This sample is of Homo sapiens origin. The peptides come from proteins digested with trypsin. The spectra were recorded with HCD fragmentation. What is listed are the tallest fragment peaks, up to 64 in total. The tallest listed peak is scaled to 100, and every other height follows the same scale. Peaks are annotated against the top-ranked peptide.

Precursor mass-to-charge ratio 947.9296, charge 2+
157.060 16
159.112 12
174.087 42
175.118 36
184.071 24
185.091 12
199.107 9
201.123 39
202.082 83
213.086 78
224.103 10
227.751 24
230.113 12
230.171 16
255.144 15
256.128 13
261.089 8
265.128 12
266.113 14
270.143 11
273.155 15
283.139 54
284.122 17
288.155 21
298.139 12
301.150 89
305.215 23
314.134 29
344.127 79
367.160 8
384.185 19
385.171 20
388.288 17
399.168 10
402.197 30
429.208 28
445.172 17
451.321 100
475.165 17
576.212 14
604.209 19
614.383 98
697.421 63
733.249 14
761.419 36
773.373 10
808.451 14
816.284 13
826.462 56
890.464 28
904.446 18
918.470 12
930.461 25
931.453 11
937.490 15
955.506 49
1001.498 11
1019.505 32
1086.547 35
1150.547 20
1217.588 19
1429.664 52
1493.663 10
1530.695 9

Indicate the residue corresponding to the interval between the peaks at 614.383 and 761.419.
A residue mass of 147.035, that of methionine (M) with oxidation, matches the observed gap of 147.036.

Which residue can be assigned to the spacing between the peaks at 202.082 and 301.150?
The interval measures 99.068 and matches valine (V), residue mass 99.068.

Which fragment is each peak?
451.321 y1 | 614.383 y2 | 761.419 y3 | 890.464 y4 | 1019.505 y5 | 1150.547 y6 | 1493.663 y9 | 202.082 b2 | 301.150 b3 | 402.197 b4 | 697.421 y3-CH4SO | 826.462 y4-CH4SO | 955.506 y5-CH4SO | 1001.498 y5-H2O | 1086.547 y6-CH4SO | 1217.588 y7-CH4SO | 1429.664 y9-CH4SO | 184.071 b2-H2O | 283.139 b3-H2O | 284.122 b3-NH3 | 384.185 b4-H2O | 385.171 b4-NH3 | 174.087 a2 | 273.155 a3 | 185.091 int. PD-CO | 199.107 int. TP | 201.123 int. VT | 213.086 int. PD | 261.089 int. ME | 270.143 int. SVT-H2O | 288.155 int. SVT | 314.134 int. TPD | 344.127 int. PDM | 475.165 int. PDMM | 604.209 int. PDMME | 733.249 int. PDMMEE | 305.215 tag ion

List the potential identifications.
{"NSVTPDMMEEM[Oxidation]YK[TMTpro]": "99%"}

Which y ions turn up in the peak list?
y1, y2, y3, y4, y5, y6 and y9.

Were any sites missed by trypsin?
No.

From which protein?
Large ribosomal subunit protein uL18 (RPL5, P46777), residues 229 to 241.